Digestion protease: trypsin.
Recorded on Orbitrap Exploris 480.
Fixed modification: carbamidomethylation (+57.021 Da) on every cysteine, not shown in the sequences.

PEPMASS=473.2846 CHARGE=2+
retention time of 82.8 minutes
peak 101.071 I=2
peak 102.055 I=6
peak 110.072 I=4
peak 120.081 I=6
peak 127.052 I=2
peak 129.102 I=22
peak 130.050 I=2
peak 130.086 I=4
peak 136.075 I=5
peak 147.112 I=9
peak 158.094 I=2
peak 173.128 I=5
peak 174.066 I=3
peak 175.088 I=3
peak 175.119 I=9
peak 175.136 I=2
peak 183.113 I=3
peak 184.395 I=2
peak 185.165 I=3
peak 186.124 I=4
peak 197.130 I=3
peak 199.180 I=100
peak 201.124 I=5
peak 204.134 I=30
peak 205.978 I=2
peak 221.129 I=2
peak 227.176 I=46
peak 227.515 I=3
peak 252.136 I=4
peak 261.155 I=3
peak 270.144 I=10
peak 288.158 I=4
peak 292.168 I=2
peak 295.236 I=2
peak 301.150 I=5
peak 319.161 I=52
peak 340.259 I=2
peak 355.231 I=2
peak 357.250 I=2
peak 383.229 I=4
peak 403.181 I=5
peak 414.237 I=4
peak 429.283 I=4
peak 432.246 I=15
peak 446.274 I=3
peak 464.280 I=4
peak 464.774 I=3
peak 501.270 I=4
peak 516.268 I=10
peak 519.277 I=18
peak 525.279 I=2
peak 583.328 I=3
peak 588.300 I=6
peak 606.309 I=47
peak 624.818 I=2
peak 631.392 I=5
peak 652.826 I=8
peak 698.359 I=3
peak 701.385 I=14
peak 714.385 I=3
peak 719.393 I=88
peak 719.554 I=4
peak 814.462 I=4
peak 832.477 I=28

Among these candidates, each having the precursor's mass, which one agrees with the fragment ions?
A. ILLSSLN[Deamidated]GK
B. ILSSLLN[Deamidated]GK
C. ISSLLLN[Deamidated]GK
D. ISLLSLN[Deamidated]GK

Chosen: A (ILLSSLN[Deamidated]GK). Tally of matched b and y ions: 10 for A, 7 for B, 7 for C and 7 for D.

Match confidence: very strong, 99%
Peaks accounted for: 129.102 (y1-H2O) | 130.086 (y1-NH3) | 147.112 (y1) | 173.128 (internal-LS-CO) | 183.113 (internal-LS-H2O) | 186.124 (y2-H2O) | 199.180 (a2) | 201.124 (internal-LS) | 204.134 (y2) | 227.176 (b2) | 301.150 (y3-H2O) | 319.161 (y3) | 340.259 (b3) | 403.181 (internal-SSLN[Deamidated]) | 414.237 (y4-H2O) | 432.246 (y4) | 464.280 (prec-H2O++) | 464.774 (prec-NH3++) | 501.270 (y5-H2O) | 519.277 (y5) | 588.300 (y6-H2O) | 606.309 (y6) | 701.385 (y7-H2O) | 719.393 (y7) | 814.462 (y8-H2O) | 832.477 (y8)